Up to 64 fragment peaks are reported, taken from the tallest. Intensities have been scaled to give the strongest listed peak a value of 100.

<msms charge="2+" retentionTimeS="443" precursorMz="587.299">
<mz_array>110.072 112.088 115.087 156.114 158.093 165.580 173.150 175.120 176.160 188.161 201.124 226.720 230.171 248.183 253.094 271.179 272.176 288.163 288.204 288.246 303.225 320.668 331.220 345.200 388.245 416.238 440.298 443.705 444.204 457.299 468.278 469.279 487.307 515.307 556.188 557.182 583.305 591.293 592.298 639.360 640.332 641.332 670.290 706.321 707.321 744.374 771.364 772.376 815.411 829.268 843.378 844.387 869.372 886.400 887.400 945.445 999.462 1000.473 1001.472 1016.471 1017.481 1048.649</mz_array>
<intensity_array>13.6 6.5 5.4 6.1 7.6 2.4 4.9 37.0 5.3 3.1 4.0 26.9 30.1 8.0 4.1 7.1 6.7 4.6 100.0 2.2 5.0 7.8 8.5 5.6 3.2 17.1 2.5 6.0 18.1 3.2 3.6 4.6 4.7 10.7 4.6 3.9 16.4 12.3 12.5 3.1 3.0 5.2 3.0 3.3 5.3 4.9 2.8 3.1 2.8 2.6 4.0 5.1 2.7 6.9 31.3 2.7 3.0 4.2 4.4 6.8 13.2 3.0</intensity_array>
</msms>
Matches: {"(tmt)-THDGMDLR": "90%"}
PTMs: a TMT 6/10/11-plex tag on the N-terminus | Chemical formula: C45[13C]4H81N14[15N]O16S | Calculated mass: 1172.5811 Da | Share of listed intensity explained: 51% | Bonds covered: 7 of 7 | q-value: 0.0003 | Residues the ladder does not order: none
Explained peaks: 288.20: y(2) | 175.12: y(1) | 230.17: intact tag | 583.31: b(3) | 110.07: imm. H | 591.29: y(5) | 331.22: b(1) | 320.67: b(4)++ | 158.09: y(1)-NH3 | 271.18: y(2)-NH3 | 886.40: b(6) | 112.09: imm. R-NH3 | 443.71: b(6)++ | 303.23: a(1) | 253.09: HD internal | 843.38: y(7) | 468.28: b(2) | 706.32: y(6) | 640.33: b(4) | 999.46: b(7) | 771.36: b(5)

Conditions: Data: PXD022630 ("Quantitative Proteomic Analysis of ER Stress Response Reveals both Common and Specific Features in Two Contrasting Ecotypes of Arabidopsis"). Biological source: Arabidopsis thaliana. The sample: material: whole seedlings. Proteins were subjected to digestion with trypsin. Setup: Q Exactive, HCD.